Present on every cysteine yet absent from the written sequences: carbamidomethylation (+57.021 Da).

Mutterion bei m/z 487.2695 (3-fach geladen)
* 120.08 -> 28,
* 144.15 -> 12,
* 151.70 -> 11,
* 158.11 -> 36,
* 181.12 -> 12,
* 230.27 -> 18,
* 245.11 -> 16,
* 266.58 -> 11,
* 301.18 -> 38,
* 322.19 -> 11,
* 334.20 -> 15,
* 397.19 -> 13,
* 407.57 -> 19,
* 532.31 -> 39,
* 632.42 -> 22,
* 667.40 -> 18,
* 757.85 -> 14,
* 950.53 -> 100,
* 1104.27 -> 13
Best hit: [Gln->pyro-Glu]-QWVIPWHLNKR (confidence 90%)
Molecular formula: C71H102N20O14 | Calculated mass: 1458.7884 Da | Precursor error: -1.2 ppm | Bond coverage: 3 of 10 | Source protein: Large ribosomal subunit protein uL29m (MRPL47, Q9HD33) | Protein positions: 183-193 | Taxon: Homo sapiens | Precursor neutral mass: 1458.787 Da | Residues whose order the peaks leave open: Q1-V3, P5-W6, H7-R11
Fragment ions:
m/z 334.20: y5²⁺
m/z 397.19: b3
m/z 532.31: y8²⁺
m/z 667.40: y5
m/z 950.53: y7

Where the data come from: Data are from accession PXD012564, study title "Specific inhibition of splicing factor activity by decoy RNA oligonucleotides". Sample organism: Homo sapiens. Sample conditions: strain: HEK293; material: nuclear extract; extract: biotinylated RNA oligonucleotide pull-down. Proteolytic enzyme: trypsin. Instrument = Q Exactive. Note that fragments of known charge are reported as if singly charged.